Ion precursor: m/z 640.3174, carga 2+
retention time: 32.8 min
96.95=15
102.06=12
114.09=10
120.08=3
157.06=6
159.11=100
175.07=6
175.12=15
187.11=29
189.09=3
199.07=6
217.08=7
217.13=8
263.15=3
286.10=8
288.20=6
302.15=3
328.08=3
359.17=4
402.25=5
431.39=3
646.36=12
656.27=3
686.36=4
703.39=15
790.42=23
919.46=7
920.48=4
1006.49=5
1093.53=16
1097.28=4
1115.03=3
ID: SVSSESGPFNLR 99%
Formula: C54H86N16O20; Monoisotopic mass: 1278.6204 Da; Explained intensity: 81%; Backbone bonds with an ion: 9 of 11; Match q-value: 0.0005
Explained peaks: 102.06 Imm-E; 120.08 Imm-F; 157.06 int(SS-H2O); 159.11 a2; 175.07 int(SS); 175.12 y1; 187.11 b2; 189.09 int(SE-CO); 199.07 int(SE-H2O); 217.08 int(SE); 288.20 y2; 359.17 int(PFN); 402.25 y3; 646.36 y5; 686.36 y6-NH3; 703.39 y6; 790.42 y7; 919.46 y8; 1006.49 y9; 1093.53 y10

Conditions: Proteolysis: trypsin. Tandem mass spectra were obtained by HCD.